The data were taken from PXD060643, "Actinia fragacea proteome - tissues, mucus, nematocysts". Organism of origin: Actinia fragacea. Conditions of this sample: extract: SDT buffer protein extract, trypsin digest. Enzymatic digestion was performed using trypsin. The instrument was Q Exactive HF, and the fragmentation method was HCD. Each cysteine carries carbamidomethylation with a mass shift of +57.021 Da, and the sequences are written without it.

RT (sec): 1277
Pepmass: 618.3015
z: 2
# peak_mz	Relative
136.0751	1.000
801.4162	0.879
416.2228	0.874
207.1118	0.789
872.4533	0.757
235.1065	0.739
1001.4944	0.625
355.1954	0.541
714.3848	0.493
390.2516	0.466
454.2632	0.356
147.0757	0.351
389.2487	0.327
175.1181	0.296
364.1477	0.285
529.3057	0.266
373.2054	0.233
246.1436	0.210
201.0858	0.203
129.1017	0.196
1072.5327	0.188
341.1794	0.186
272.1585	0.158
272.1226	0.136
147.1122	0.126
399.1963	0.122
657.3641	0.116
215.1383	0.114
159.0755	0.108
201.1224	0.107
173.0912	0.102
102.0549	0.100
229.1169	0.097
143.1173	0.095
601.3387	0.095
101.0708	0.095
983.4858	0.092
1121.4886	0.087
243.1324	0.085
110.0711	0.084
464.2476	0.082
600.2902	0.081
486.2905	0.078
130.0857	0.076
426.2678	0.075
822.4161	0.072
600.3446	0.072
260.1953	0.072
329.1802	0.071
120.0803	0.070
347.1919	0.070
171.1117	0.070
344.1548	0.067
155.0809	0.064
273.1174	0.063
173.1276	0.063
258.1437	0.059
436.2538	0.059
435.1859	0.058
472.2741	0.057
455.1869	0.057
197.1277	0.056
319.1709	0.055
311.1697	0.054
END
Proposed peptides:
#1 YAEASGQIPGSR, 0.99
Modified residues: none
Monoisotopic mass: 1234.5942 Da
Intensity explained: 66%
Order taken from the database: G10-S11
Fragment ions: Y immonium (136.0751), y8 (801.4162), y4 (416.2228), a2 (207.1118), y9 (872.4533), b2 (235.1065), y10 (1001.4944), internal-IPGS (355.1954), y7 (714.3848), y1 (175.1181), b3 (364.1477), y5 (529.3057), internal-AE (201.0858), y11 (1072.5327), internal-AEA (272.1226), y4-NH3 (399.1963), y6 (657.3641), internal-AS (159.0755), internal-AE-CO (173.0912), E immonium (102.0549), Q immonium (101.0708), y10-H2O (983.4858), internal-ASGQ (344.1548), internal-PG (155.0809), internal-SGQ (273.1174), b4 (435.1859), y3 (319.1709)